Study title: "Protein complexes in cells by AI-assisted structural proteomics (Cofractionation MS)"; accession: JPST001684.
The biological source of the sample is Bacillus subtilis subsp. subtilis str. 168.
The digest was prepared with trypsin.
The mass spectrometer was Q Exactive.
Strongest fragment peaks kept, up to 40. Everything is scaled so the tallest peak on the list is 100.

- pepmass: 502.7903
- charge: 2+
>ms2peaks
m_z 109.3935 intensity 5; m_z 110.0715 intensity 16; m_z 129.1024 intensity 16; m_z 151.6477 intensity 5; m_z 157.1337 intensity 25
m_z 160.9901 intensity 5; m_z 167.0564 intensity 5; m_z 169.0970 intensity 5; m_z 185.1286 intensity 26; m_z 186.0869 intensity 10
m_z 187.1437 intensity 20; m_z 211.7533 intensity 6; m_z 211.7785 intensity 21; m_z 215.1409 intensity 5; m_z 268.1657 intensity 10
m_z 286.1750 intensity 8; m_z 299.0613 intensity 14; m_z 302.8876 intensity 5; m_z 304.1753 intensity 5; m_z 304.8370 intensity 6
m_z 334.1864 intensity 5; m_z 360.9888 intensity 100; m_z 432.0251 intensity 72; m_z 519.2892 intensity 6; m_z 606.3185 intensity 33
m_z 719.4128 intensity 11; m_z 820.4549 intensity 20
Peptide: LATLSESRK (99%)
Molecular formula: C42H77N13O15
Precursor error: -0.2 ppm
Backbone bonds with an ion: 4 of 8
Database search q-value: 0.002
Labelled peaks:
- 519.2892: y4
- 606.3185: y5
- 719.4128: y6
- 820.4549: y7
- 185.1286: b2
- 286.1750: b3
- 129.1024: y1-H2O
- 268.1657: b3-H2O
- 157.1337: a2